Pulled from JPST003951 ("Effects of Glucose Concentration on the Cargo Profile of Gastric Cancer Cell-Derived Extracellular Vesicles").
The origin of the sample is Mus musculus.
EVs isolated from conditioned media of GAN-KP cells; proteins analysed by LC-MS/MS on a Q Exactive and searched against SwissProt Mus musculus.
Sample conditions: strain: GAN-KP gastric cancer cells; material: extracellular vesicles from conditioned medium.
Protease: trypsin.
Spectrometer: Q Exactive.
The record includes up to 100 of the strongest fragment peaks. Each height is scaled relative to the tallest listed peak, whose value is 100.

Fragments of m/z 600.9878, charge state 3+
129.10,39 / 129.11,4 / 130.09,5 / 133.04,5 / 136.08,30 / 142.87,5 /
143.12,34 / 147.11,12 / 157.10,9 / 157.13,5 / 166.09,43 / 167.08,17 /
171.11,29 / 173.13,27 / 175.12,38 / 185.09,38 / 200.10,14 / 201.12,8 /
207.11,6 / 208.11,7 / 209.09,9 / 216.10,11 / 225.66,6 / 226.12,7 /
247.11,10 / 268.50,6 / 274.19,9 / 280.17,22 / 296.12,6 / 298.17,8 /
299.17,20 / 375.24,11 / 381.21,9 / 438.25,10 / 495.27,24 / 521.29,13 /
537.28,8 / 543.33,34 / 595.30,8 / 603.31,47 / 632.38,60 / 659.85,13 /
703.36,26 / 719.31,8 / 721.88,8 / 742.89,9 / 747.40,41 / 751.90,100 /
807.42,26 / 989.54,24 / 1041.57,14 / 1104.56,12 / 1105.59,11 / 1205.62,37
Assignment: VAQPSITDNKDGTVTVR
Confidence in the match: firm
Lower-ranked matches: nothing close
Molecular formula: C75H129N23O28; Theoretical neutral mass: 1799.9377 Da; Backbone bonds with an ion: 13 of 16; Protein match: Filamin-A (Flna, Q8BTM8); Location: 1815-1831; Species: Mus musculus; Order not shown by the fragments: V1-A2, G12-V14
Annotated peaks: [(143.12, "a2+"), (157.10, "internal PS-CO"), (167.08, "internal PS-H2O"), (171.11, "b2+"), (173.13, "internal SI-CO"), (175.12, "y1+"), (185.09, "internal PS"), (200.10, "internal AQ"), (201.12, "internal SI"), (226.12, "internal QP"), (274.19, "y2+"), (280.17, "internal PSI-H2O"), (298.17, "internal PSI"), (299.17, "b3+"), (375.24, "y3+"), (438.25, "y8++"), (495.27, "y9++"), (603.31, "y11++"), (632.38, "y6+"), (659.85, "y12++"), (703.36, "y13++"), (742.89, "y14-H2O++"), (747.40, "y7+"), (751.90, "y14++"), (989.54, "y9+"), (1104.56, "y10+"), (1205.62, "y11+")]